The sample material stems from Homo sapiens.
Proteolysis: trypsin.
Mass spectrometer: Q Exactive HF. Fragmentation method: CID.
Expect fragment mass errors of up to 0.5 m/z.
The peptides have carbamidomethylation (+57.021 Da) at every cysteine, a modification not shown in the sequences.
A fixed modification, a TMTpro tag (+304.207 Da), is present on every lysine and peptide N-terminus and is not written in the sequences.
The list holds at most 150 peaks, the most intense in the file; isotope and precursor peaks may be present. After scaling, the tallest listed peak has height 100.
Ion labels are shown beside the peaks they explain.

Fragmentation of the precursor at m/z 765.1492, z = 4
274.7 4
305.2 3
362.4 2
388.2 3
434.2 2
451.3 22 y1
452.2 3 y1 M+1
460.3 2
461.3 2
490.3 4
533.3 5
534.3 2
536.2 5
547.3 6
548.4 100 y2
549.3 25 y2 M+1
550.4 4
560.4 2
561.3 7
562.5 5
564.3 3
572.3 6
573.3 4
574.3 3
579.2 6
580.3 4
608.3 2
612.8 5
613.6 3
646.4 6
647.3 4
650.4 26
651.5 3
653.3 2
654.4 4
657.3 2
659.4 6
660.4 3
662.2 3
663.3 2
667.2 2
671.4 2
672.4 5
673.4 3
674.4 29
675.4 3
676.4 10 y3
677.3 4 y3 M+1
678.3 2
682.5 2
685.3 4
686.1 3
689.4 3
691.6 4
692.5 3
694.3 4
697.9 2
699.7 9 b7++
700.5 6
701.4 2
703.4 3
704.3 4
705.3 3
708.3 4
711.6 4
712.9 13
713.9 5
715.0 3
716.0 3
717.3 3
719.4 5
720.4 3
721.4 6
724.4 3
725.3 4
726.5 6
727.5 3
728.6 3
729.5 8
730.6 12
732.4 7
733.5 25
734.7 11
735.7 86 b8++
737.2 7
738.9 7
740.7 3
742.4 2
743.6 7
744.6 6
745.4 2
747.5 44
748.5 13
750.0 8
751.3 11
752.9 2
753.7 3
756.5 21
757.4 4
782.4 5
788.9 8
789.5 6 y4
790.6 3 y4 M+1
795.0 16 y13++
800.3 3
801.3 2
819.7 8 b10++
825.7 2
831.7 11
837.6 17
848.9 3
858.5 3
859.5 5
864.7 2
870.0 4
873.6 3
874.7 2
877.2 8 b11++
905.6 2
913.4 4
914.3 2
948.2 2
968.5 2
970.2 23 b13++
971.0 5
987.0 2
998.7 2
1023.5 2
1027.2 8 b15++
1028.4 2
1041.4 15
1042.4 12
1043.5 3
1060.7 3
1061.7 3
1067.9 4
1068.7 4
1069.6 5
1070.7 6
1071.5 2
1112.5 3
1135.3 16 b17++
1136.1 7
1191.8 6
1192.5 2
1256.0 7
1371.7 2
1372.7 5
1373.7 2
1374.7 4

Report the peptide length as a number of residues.
It contains 21 residues.

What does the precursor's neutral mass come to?
3056.568 Da, which is the difference m/z − 1.00728 multiplied by 4.

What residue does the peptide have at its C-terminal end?
That is lysine (K).

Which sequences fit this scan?
KDENESSAPADGEGGSELQPK
Confidence in the match: firm

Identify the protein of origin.
Telomeric repeat-binding factor 2 (TERF2, Q15554), residues 375 to 395.

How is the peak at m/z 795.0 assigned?
m/z 795.0 = y13++; the last 13 residues (PADGEGGSELQPK), charge 2+.

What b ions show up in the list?
b7, b8, b10, b11, b13, b15 and b17.